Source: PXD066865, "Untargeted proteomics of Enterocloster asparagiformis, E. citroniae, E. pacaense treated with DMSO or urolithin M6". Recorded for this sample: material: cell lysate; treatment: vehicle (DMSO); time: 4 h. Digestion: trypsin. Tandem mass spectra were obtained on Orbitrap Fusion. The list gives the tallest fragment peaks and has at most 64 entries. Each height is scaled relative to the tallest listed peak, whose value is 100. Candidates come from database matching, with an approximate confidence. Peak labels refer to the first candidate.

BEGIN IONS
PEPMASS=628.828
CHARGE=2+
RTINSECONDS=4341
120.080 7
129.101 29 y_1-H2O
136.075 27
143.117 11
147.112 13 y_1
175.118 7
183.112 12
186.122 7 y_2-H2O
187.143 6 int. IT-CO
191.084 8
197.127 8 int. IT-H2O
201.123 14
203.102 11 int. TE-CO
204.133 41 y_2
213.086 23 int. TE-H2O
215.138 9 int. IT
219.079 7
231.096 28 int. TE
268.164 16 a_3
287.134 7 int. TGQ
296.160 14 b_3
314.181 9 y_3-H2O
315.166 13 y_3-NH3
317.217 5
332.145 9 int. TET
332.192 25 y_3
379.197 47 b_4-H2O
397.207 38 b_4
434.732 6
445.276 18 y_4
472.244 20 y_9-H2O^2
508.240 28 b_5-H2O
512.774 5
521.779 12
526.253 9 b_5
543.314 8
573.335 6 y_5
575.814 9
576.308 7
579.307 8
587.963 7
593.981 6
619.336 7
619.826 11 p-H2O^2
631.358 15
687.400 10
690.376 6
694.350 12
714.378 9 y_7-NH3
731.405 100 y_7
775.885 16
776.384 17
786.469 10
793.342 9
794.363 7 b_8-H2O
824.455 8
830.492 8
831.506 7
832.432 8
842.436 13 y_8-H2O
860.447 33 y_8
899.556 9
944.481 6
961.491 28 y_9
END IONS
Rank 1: [Gln->pyro-Glu]-QAITETGQIQGK [0.99]
Modifications: cyclisation to pyroglutamate on the N-terminus
Formula: C53H89N15O20
Calculated mass: 1255.6408 Da
Matched intensity: 67%
Protein match: L-2-amino-thiazoline-4-carboxylic acid hydrolase (WMQ36_16800, A0ABV1DA39)
Protein positions: 50-61
Residues whose order the peaks leave open: Q1-I3, T6-G7